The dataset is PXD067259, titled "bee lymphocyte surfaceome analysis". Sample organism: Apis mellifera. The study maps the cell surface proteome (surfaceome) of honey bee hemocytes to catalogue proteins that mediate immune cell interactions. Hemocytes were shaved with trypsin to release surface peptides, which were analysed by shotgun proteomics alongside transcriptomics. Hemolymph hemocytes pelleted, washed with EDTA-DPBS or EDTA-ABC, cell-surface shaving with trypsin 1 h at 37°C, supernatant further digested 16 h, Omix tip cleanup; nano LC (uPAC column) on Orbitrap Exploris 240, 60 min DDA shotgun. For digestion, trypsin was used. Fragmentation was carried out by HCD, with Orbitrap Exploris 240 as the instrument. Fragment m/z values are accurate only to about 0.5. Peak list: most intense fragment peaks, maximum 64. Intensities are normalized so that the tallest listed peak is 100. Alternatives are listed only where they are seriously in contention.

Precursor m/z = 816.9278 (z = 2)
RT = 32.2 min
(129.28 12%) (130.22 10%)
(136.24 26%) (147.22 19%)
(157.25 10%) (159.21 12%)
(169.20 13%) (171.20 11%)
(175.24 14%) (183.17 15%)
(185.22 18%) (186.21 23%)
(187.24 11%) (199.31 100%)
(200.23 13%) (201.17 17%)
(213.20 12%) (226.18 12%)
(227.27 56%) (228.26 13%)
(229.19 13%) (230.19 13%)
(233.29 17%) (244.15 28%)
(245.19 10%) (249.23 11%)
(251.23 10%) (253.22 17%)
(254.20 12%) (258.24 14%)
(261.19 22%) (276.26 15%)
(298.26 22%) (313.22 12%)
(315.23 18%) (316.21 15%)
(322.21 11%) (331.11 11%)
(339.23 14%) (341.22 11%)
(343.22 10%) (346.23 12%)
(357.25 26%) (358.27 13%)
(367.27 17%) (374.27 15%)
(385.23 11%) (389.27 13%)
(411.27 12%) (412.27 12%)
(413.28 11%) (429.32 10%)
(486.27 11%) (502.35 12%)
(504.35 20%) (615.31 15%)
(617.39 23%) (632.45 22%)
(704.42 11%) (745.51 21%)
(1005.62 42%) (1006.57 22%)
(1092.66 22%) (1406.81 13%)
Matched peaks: 147.22 y1 +K, 276.26 y2 +E, 389.27 y3 +I, 504.35 y4 +D, 632.45 y5 +Q, 745.51 y6 +I, 1005.62 y8 +PY, 1092.66 y9 +S, 1406.81 y12 +ANE, 227.27 b2 +LI, 298.26 b3 +A, 129.28 y1-H2O, 258.24 y2-H2O, 199.31 a2, 136.24 immonium Y, 1006.57 y8 13C
Call: LIANESPYIQDIEK [0.99]
PTMs: none; Elemental formula: C73H117N17O25; Precursor error: +0.2 ppm; Intensity explained: 40%; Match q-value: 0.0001; Source protein: Spectrin beta chain, non-erythrocytic 5 isoform X1 (LOC413332, A0A7M7GKC3); Position in protein: 1932-1945; Organism: Apis mellifera; Measured neutral mass: 1631.841 Da; Residues whose order the peaks leave open: N4-E5, P7-Y8